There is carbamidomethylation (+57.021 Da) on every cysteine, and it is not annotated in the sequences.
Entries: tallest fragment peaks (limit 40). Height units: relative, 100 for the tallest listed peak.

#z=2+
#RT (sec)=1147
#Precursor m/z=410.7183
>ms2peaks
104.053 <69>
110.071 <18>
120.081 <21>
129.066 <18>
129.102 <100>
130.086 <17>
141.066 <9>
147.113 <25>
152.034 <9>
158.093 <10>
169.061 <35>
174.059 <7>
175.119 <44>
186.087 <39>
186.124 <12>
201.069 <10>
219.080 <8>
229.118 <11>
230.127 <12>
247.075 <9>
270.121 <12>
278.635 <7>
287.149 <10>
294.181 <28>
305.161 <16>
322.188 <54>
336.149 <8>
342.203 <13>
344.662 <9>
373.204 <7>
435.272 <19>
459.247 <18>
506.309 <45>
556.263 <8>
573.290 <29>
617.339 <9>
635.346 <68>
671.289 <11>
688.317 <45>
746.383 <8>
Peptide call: GQEAIFR
Confidence: almost certain
Elemental formula: C36H57N11O11
Monoisotopic mass: 819.4239 Da
Precursor error: -2.3 ppm
Matched intensity: 41%
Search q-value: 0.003
Protein: Alpha-1B-glycoprotein (A1bg, Q19LI2)
Organism: Mus musculus
Neutral mass: 819.422 Da
Termini: one end was not made by the enzyme
Order taken from the database: G1-Q2
Peaks accounted for:
120.081,F immonium
158.093,a2
169.061,b2-NH3
175.119,y1
186.087,b2
305.161,y2-NH3
322.188,y2
373.204,y6-H2O++
435.272,y3
506.309,y4
617.339,y5-H2O
635.346,y5
746.383,y6-NH3

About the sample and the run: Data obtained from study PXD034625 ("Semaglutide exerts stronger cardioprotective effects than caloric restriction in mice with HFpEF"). organism=Mus musculus. The sample: material: blood plasma. enzyme=trypsin. The data were collected using HCD fragmentation.